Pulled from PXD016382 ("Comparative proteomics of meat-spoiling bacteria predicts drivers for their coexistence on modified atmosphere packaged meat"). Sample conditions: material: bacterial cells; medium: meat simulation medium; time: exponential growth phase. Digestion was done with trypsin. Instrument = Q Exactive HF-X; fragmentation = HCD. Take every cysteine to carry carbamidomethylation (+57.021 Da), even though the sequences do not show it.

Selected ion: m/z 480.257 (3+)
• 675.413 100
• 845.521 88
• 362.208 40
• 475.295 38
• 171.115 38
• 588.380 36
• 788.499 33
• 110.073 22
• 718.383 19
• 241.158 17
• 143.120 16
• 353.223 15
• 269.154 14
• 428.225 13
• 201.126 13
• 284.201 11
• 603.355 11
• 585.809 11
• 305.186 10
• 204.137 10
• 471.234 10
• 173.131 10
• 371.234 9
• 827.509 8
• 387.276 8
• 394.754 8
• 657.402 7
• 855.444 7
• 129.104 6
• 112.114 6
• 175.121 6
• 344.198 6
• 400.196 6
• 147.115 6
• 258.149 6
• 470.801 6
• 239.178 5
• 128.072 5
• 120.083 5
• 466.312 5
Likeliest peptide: (+26)-IEMALHDTDVLR
Match confidence: 0.80
Annotation:
  175.121 y1
  387.276 y3
  603.355 y5
  718.383 y6
  855.444 y7
  428.225 y7++
  585.809 y10++
  269.154 b2
  400.196 b3
  471.234 b4
  112.114 a1
  241.158 a2
  110.073 immonium H